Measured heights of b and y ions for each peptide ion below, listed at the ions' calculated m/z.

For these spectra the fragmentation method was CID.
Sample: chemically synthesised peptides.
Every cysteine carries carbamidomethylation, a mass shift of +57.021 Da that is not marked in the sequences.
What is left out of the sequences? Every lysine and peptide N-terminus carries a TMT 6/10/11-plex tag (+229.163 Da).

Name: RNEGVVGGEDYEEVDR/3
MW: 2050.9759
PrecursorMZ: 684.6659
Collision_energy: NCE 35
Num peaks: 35
250.661 20 b2++
290.146 20 y2
315.182 90 b3++
343.693 90 b4++
389.214 100 y3
393.227 90 b5++
442.761 160 b6++
471.272 110 b7++
500.314 120 b2
518.257 150 y4
556.231 30 y9++
564.304 210 b9++
621.817 999 b10++
629.357 60 b3
634.276 30 y11++
647.299 120 y5
703.349 80 b11++
767.870 210 b12++
785.447 130 b5
810.363 529 y6
832.392 330 b13++
833.863 20 y15++
881.926 130 b14++
884.515 80 b6
925.390 180 y7
939.439 849 b15++
941.537 30 b7
998.558 10 b8
1054.432 20 y8
1111.454 80 y9
1127.601 10 b9
1168.475 260 y10
1242.628 10 b10
1267.544 60 y11
1423.634 50 y13

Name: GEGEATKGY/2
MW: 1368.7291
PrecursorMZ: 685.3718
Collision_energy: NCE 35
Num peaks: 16
287.192 90 b1
416.234 500 b2
449.248 10 y6++
473.256 100 b3
542.280 20 y8++
566.324 999 b7++
594.835 649 b8++
596.361 310 y3
602.298 729 b4
673.335 200 b5
697.408 240 y4
768.445 679 y5
774.383 160 b6
897.488 100 y6
954.509 739 y7
1083.552 110 y8

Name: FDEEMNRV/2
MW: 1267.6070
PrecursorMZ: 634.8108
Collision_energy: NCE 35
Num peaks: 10
377.239 100 b1
492.266 999 b2
519.271 350 y4
576.271 400 b7++
648.313 250 y5
750.351 699 b4
777.356 749 y6
881.391 300 b5
892.383 150 y7
995.434 150 b6